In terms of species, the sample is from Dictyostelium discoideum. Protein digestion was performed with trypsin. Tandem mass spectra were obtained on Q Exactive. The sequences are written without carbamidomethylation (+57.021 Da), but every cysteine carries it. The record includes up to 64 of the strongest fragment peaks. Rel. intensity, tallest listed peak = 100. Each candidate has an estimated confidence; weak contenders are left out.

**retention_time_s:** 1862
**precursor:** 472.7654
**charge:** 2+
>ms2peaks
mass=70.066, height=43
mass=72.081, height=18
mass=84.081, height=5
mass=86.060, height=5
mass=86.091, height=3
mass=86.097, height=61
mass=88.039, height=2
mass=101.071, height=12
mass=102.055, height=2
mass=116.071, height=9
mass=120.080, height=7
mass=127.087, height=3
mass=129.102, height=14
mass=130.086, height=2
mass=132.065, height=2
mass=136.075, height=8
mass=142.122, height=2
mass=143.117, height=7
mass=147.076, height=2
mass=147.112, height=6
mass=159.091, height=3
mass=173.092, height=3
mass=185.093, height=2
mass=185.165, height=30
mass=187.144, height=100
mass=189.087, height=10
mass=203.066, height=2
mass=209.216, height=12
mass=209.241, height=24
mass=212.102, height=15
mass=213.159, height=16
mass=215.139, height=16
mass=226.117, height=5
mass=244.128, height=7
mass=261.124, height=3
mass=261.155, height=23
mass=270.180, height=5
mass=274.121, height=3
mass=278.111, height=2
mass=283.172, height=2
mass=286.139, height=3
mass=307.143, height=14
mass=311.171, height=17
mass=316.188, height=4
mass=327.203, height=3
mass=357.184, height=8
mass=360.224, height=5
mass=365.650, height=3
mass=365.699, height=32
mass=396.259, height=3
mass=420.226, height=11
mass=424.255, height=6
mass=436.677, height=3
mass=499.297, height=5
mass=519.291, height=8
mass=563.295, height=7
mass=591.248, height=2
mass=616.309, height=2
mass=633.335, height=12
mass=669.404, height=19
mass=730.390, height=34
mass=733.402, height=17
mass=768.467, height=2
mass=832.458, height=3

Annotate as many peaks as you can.
P immonium	70.066
V immonium	72.081
K-NH3 immonium	84.081
L/I immonium	86.097
y1-H2O	129.102
y1-NH3	130.086
y1	147.112
int VL-CO	185.165
a2	187.144
int PN	212.102
int VL	213.159
b2	215.139
int LC	274.121
y2	307.143
int PNV	311.171
int NVL	327.203
y6-NH3^2	357.184
y6^2	365.699
y3	420.226
int IPNV	424.255
y4	519.291
y5-NH3	616.309
y5	633.335
y6	730.390

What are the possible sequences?
TIPNVLCK
Confidence: very high, 99%
Alternative assignments: none

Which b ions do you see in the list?
b2.

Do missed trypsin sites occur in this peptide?
Count: 0.

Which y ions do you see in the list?
y1, y2, y3, y4, y5 and y6.

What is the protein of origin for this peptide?
Aldose reductase A (alrA, Q6IMN8), residues 230 to 237.